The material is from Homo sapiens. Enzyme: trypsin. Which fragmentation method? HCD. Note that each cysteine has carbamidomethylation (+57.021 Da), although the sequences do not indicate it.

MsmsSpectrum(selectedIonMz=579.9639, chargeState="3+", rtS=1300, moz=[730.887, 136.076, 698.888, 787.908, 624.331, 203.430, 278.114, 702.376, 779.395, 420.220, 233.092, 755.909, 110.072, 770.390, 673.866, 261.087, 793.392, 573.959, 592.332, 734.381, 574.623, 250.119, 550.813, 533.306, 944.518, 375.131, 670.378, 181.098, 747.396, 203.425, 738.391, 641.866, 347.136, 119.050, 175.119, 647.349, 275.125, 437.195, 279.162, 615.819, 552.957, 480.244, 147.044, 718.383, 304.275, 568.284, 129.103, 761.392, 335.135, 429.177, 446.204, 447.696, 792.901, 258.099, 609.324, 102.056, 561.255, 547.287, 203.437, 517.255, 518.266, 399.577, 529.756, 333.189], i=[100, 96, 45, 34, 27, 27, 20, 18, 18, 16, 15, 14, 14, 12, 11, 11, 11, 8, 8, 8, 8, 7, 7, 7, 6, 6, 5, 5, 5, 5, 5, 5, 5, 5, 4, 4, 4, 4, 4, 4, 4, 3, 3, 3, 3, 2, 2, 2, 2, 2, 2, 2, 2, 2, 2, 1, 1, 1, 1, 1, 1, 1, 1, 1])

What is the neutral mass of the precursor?
1736.870 Da. Working: subtract the proton mass 1.00728 from the m/z, then multiply by 3.

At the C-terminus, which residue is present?
Arginine (R).

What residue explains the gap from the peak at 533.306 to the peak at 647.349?
Gap: 114.043 | Match: asparagine (N) | Residue mass: 114.043

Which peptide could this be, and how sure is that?
YNGGVM[Oxidation]RPLSNLSASR - 99%

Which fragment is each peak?
y14(2+) at 730.89, Imm-Y at 136.08, y14-CH4SO(2+) at 698.89, y15(2+) at 787.91, y11(2+) at 624.33, b2 at 278.11, y13(2+) at 702.38, y15-NH3(2+) at 779.40, y4 at 420.22, y15-CH4SO(2+) at 755.91, y12(2+) at 673.87, b2-NH3 at 261.09, precursor-H2O(3+) at 573.96, y11-CH4SO(2+) at 592.33, y7 at 734.38, a2 at 250.12, y10(2+) at 550.81, y5 at 533.31, y9 at 944.52, b4-NH3 at 375.13, y13-CH4SO(2+) at 670.38, y12-CH4SO(2+) at 641.87, y1 at 175.12, y6 at 647.35, y11-NH3(2+) at 615.82, b3 at 335.14, y3 at 333.19